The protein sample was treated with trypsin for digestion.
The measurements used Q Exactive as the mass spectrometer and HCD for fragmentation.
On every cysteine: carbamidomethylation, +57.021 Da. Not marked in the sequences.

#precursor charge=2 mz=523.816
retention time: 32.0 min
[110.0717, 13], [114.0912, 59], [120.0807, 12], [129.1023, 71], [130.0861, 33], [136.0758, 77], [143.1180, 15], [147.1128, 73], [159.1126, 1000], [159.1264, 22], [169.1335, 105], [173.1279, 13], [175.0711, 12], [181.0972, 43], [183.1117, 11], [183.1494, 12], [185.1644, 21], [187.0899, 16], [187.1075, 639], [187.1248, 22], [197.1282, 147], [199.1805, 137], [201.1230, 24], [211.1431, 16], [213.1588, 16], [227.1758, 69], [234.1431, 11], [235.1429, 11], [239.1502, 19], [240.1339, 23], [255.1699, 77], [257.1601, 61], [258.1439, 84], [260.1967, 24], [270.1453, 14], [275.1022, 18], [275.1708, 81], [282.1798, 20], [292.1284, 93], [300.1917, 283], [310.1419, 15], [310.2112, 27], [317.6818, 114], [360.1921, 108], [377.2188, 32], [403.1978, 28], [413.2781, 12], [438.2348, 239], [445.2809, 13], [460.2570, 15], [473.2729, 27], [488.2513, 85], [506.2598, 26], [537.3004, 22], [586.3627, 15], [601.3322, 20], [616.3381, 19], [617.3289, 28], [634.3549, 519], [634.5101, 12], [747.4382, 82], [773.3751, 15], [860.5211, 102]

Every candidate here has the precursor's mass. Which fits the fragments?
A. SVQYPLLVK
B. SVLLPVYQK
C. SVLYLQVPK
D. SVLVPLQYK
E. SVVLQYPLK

Choice B (SVLLPVYQK).

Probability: 0.99
Peak identities: 147.1128 -> y1, 275.1708 -> y2, 438.2348 -> y3, 537.3004 -> y4, 634.3549 -> y5, 317.6818 -> y5^2+, 747.4382 -> y6, 860.5211 -> y7, 187.1075 -> b2, 300.1917 -> b3, 413.2781 -> b4, 129.1023 -> y1-18, 130.0861 -> y1-17, 257.1601 -> y2-18, 258.1439 -> y2-17, 617.3289 -> y5-17, 282.1798 -> b3-18, 159.1126 -> a2, 169.1335 -> int(PV-28), 183.1494 -> int(LP-28), 185.1644 -> int(VL-28), 197.1282 -> int(PV), 199.1805 -> int(LL-28), 211.1431 -> int(LP), 213.1588 -> int(VL), 227.1758 -> int(LL), 292.1284 -> int(YQ), 310.2112 -> int(LPV), 360.1921 -> int(PVY), 473.2729 -> int(LPVY), 488.2513 -> int(PVYQ), 136.0758 -> Imm-Y